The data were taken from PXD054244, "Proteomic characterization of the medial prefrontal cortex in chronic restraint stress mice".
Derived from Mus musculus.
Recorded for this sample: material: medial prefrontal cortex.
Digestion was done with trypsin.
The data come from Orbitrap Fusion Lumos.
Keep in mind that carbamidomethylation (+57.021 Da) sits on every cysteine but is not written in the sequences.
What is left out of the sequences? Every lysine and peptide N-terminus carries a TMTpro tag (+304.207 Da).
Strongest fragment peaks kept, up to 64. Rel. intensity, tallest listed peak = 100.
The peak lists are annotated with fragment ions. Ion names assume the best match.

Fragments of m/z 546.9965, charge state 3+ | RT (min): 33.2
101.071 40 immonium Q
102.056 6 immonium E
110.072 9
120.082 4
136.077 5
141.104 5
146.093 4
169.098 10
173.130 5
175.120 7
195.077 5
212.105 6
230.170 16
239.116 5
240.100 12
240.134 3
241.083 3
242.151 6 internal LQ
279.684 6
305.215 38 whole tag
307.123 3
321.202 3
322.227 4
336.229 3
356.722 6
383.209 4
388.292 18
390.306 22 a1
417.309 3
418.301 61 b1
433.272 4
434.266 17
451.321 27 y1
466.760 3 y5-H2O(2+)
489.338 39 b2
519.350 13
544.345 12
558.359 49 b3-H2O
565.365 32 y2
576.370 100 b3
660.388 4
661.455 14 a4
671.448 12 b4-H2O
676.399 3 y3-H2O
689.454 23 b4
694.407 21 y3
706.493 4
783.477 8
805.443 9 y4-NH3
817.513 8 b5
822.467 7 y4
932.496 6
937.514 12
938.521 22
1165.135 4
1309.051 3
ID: LASLQQENK
Assignment confidence: 99%
Not ruled out: -
Formula: C59[13C]14H125N15[15N]4O22
Theoretical neutral mass: 1637.9598 Da
Backbone bonds with an ion: 8 of 8
Protein's organism: Mus musculus
Neutral mass: 1637.968 Da
Order not shown by the fragments: none